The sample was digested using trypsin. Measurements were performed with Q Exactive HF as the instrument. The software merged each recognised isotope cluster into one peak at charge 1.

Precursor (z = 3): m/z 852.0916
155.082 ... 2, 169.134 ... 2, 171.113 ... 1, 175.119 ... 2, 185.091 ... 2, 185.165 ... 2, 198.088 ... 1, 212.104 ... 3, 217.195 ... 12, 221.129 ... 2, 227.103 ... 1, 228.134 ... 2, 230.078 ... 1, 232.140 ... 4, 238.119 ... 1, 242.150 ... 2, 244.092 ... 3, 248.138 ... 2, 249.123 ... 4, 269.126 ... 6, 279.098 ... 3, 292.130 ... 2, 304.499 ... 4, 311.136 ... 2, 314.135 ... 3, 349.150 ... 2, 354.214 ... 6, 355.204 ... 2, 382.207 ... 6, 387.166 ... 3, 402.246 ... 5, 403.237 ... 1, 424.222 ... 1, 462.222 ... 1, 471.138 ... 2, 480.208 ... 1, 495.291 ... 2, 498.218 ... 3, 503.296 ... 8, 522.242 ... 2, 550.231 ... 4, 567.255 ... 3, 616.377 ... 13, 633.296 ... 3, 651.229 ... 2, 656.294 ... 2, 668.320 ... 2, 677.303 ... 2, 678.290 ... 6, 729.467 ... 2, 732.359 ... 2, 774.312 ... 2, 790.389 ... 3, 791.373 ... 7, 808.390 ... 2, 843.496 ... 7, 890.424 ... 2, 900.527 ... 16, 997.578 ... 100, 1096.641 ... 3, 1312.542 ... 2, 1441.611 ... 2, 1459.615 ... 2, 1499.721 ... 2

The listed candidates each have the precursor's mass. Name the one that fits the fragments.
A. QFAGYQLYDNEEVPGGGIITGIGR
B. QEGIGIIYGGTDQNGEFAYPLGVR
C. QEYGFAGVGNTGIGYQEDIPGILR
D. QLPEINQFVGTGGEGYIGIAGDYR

A; QFAGYQLYDNEEVPGGGIITGIGR.

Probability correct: 0.99
Peak identities: 155.082 is internal-PG; 171.113 is internal-GI; 175.119 is y1; 212.104 is internal-PGG; 228.134 is internal-GGI; 230.078 is internal-DN; 232.140 is y2; 242.150 is internal-QL; 244.092 is internal-NE; 248.138 is a2; 269.126 is internal-PGGG; 279.098 is internal-YD; 292.130 is internal-YQ; 349.150 is internal-GYQ; 382.207 is internal-PGGGI; 387.166 is b4-NH3; 402.246 is y4; 495.291 is internal-PGGGII; 503.296 is y5; 550.231 is b5-NH3; 567.255 is b5; 616.377 is y6; 677.303 is b6-H2O; 678.290 is b6-NH3; 729.467 is y7; 790.389 is b7-H2O; 791.373 is b7-NH3; 808.390 is b7; 843.496 is y9; 900.527 is y10; 997.578 is y11; 1096.641 is y12; 1312.542 is b11-NH3; 1441.611 is b12-NH3